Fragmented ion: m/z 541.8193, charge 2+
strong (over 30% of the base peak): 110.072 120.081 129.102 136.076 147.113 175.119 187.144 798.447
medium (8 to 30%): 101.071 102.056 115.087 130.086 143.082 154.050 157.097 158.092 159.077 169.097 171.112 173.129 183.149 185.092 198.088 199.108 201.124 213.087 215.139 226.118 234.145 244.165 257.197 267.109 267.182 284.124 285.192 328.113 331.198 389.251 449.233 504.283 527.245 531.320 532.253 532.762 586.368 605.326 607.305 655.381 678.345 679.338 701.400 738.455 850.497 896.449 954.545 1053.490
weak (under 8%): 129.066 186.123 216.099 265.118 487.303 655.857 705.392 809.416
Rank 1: KGVPDVVAAAR
Confidence: 99%
Calculated monoisotopic mass: 1081.6244 Da
Precursor mass error: -0.3 ppm
Backbone bonds with an ion: 7 of 10
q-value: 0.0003
Protein's organism: Drosophila melanogaster
Precursor neutral mass: 1081.624 Da
Identified fragments: 175.12 y1; 487.30 y5; 586.37 y6; 701.40 y7; 798.45 y8; 954.55 y10; 186.12 b2; 285.19 b3; 158.09 y1-NH3; 169.10 b2-NH3; 267.18 b3-H2O; 257.20 a3

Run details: Sample source (organism): Drosophila melanogaster. The protein sample was treated with trypsin for digestion. Note that the data were acquired on Q Exactive with HCD fragmentation.